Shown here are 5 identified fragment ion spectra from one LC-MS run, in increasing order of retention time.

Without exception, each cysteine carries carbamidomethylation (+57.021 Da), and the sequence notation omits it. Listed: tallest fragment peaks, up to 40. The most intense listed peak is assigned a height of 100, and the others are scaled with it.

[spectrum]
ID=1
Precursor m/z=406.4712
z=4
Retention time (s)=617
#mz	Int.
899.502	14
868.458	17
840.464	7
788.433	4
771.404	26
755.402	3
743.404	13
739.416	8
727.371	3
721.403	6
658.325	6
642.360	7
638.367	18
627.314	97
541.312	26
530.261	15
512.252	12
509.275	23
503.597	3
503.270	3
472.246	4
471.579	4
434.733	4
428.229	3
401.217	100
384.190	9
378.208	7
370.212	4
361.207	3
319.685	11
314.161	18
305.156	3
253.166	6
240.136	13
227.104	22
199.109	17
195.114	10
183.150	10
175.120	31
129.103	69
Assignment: PLRVGDTEKPEPER
Est. probability: 0.99
Annotated peaks:
y3 401.22
y5 627.31
y1 175.12
y13+++ 509.28
int(PE) 227.10
y5++ 314.16
b6 638.37
b8 868.46
int(PE-CO) 199.11
y4 530.26
y4-H2O 512.25
b6++ 319.69
a2 183.15
y3-NH3 384.19
b7 739.42
a8 840.46
y6++ 378.21
b5-H2O++ 253.17
b7-H2O 721.40
b7++ 370.21
y12+++ 471.58
b8++ 434.73
int(RVGD) 428.23
y5-H2O++ 305.16
b7-H2O++ 361.21

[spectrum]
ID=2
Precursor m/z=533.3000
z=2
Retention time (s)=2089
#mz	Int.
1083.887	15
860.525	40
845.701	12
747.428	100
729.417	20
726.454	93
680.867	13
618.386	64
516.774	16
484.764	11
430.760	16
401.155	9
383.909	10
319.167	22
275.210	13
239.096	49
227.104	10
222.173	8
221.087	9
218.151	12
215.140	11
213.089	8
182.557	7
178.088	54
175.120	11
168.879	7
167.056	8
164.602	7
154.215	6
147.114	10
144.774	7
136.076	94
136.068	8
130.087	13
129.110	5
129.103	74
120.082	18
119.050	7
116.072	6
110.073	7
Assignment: [Acetyl]-YIETELKK
Est. probability: 0.99
Annotated peaks:
y6 747.43
Imm-Y 136.08
y1-H2O 129.10
y5 618.39
a1 178.09
b2 319.17
y6-H2O 729.42
y7++ 430.76
y2 275.21
y1-NH3 130.09
y1 147.11

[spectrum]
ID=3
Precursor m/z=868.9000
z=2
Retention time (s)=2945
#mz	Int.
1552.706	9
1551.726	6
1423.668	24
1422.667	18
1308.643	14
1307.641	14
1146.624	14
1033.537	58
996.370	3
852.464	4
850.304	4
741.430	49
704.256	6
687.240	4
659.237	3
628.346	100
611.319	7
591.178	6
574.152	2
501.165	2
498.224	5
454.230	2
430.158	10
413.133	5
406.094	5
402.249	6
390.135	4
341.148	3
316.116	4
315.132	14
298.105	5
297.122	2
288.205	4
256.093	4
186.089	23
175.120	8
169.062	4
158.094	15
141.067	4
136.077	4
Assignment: N[Deamidated]AEDCLYELPENIR
Est. probability: 0.99
Annotated peaks:
y5 628.35
y8 1033.54
y6 741.43
y1-NH3 158.09
y9 1146.62
y1 175.12
y5-NH3 611.32
y3 402.25
b6 704.26
b5 591.18
b4-H2O 413.13
b3-H2O 298.11
y7-H2O 852.46
b6-NH3 687.24
b2-H2O 169.06
Imm-Y 136.08
y2 288.21
b3 316.12
b7-NH3 850.30
int(PEN) 341.15
b8 996.37
b5-NH3 574.15
int(LPEN) 454.23

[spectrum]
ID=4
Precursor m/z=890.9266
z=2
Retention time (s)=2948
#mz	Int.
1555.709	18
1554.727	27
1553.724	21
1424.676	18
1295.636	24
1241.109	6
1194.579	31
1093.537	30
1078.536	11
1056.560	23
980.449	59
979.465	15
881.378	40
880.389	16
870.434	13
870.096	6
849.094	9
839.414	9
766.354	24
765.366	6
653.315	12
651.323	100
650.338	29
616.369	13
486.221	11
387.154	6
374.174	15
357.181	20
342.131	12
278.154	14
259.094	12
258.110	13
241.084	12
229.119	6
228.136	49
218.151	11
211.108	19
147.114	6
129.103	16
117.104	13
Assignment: VQEETTLVDDPFQ[Deamidated]MK
Est. probability: 0.99
Annotated peaks:
y5 651.32
y8 980.45
b2 228.14
y7 881.38
y10 1194.58
y9 1093.54
y13 iso1 1554.73
y6 766.35
y11 1295.64
y13 1553.72
b3 357.18
b2-NH3 211.11
y12 1424.68
y1-H2O 129.10
int(PFQ[Deamidated]) 374.17
y2 278.15
int(QE) 258.11
int(EE-H2O) 241.08
int(EE) 259.09
b4 486.22
int(QEE) 387.15
y1 147.11

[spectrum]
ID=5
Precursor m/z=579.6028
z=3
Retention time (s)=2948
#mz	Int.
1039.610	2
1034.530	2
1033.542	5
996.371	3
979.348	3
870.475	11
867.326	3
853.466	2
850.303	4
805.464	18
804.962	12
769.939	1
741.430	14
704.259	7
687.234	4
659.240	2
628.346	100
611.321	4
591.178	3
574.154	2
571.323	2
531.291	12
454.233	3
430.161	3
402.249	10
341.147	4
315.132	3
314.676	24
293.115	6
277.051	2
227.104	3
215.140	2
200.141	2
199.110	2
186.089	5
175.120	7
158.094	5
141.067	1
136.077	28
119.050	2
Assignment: N[Deamidated]AEDCLYELPENIR
Est. probability: 0.99
Annotated peaks:
y5 628.35
Imm-Y 136.08
y5++ 314.68
y6 741.43
y4 531.29
y7 870.48
y3 402.25
b6 704.26
y1 175.12
int(YE) 293.12
y1-NH3 158.09
y8 1033.54
y5-NH3 611.32
int(PEN) 341.15
b7-NH3 850.30
b6-NH3 687.23
b8 996.37
b7 867.33
int(PE) 227.10
b5 591.18
int(LPEN) 454.23
b8-NH3 979.35
int(PE-CO) 199.11
b5-NH3 574.15

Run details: The sample was prepared from Homo sapiens. Digestion protease: trypsin. The fragments were produced by HCD.